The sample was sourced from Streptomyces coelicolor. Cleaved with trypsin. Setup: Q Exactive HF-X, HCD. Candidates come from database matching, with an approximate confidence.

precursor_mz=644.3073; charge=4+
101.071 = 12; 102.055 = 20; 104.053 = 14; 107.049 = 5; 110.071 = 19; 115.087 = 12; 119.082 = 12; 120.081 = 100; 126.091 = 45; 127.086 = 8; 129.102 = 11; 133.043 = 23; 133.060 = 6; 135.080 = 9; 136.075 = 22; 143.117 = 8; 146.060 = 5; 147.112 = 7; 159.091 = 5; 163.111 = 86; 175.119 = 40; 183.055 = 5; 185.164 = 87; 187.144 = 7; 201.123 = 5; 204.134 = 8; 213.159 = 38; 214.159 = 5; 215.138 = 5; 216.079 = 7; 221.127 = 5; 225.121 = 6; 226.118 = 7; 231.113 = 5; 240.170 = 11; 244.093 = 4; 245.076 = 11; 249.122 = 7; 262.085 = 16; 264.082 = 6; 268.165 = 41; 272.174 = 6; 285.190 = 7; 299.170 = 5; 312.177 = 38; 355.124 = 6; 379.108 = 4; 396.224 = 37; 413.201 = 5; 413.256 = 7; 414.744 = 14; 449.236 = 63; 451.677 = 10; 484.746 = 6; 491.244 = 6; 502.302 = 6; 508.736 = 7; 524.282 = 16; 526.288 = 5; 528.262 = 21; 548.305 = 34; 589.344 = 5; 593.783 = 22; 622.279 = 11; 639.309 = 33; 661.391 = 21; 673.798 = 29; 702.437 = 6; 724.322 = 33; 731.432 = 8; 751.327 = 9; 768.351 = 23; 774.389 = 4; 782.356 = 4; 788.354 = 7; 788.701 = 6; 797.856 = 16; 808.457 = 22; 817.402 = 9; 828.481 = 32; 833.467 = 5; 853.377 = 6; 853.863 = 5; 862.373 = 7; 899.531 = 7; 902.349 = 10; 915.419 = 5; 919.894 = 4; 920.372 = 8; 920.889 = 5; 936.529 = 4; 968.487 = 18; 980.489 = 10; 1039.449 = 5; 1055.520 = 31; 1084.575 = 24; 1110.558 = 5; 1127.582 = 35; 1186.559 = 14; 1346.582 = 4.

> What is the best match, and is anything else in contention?
VLPK[Acetyl]QQDEFTC[Carbamidomethyl]MSC[Carbamidomethyl]FLVHHR (confident, 99%)

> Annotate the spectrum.
immonium Q = 101.07 | immonium E = 102.06 | immonium M = 104.05 | immonium H = 110.07 | immonium F = 120.08 | immonium K(ac)-17 = 126.09 | immonium C(cam) = 133.04 | immonium K(ac) = 143.12 | y1 = 175.12 | a2 = 185.16 | b2 = 213.16 | internal FT-28 = 221.13 | y3^2 = 225.12 | internal FT-18 = 231.11 | internal PK[Acetyl]-28 = 240.17 | internal QD = 244.09 | internal DE = 245.08 | internal FT = 249.12 | internal TC[Carbamidomethyl] = 262.09 | internal PK[Acetyl] = 268.17 | internal K[Acetyl]Q = 299.17 | y2 = 312.18 | internal C[Carbamidomethyl]MS = 379.11 | internal PK[Acetyl]Q = 396.22 | y3 = 449.24 | y7^2 = 484.75 | internal PK[Acetyl]QQ = 524.28 | y8^2 = 528.26 | y4 = 548.31 | y9^2 = 593.78 | internal PK[Acetyl]QQD = 639.31 | y5 = 661.39 | y10^2 = 673.80 | y11^2 = 724.32 | internal PK[Acetyl]QQDE = 768.35 | y12^2 = 797.86 | y6 = 808.46 | y13-18^2 = 853.38 | y13-17^2 = 853.86 | y13^2 = 862.37 | y14^2 = 919.89 | y7 = 968.49 | y8 = 1055.52 | y9 = 1186.56 | y10 = 1346.58

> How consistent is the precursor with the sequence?
Theoretical m/z = 644.3067, thus error = +0.9 ppm.

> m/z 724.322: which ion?
That peak, m/z 724.322, is y11^2: the last 11 residues (TCMSCFLVHHR), charge 2+.

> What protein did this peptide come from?
DUF4193 domain-containing protein (SCO5864, O54130), residues 62 to 81.

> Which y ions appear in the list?
y1, y2, y3, y4, y5, y6, y7, y8, y9, y10, y11, y12, y13 and y14.